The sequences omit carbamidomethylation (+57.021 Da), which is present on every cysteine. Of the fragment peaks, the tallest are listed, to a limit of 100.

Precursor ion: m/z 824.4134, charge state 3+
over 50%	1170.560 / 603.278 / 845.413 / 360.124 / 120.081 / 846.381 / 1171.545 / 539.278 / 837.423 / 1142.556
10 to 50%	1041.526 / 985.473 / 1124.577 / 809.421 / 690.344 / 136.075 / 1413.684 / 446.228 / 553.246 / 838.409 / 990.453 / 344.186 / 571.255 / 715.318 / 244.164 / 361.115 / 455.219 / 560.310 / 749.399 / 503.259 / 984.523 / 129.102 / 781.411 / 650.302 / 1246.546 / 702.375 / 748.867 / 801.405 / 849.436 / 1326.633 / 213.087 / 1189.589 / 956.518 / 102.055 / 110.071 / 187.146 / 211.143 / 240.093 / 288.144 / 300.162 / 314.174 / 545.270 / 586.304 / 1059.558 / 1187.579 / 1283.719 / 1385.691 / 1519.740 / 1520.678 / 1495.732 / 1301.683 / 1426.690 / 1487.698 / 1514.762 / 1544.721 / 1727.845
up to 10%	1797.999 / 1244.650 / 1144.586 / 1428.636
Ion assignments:
102.055,imm. E
120.081,imm. F
129.102,y1-H2O
136.075,imm. Y
244.164,y2
344.186,int. IET
360.124,int. PM[Oxidation]D
545.270,b4-NH3
603.278,y5
748.867,b13-NH3²⁺
781.411,y7-CH4SO
837.423,b7
845.413,y7
1041.526,b9
1059.558,y9
1170.560,b10
1171.545,y10-NH3
1301.683,y11
1413.684,y12-NH3
1495.732,b13-H2O
Candidate: IREYFGAFGEIETIELPM[Oxidation]DPK, 0.90
PTMs: oxidation on M18; Molecular formula: C113H171N25O35S; Mass error: +3.8 ppm; Cleavages seen: 7 of 20; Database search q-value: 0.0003; Neutral mass: 2470.218 Da; Residues whose order the peaks leave open: I1-A7, F8-G9, I11-E12, T13-I14, E15-L16, P17-D19, P20-K21

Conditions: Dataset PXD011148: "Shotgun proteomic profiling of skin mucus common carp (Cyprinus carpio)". The sample comes from Cyprinus carpio. Sample details: material: skin mucus; treatment: Ichthyophthirius multifiliis exposure by cohabitation; time: 9 days post-exposure; group: exposed 9 days. Peptides were generated by digestion with trypsin. MS used: TripleTOF 5600.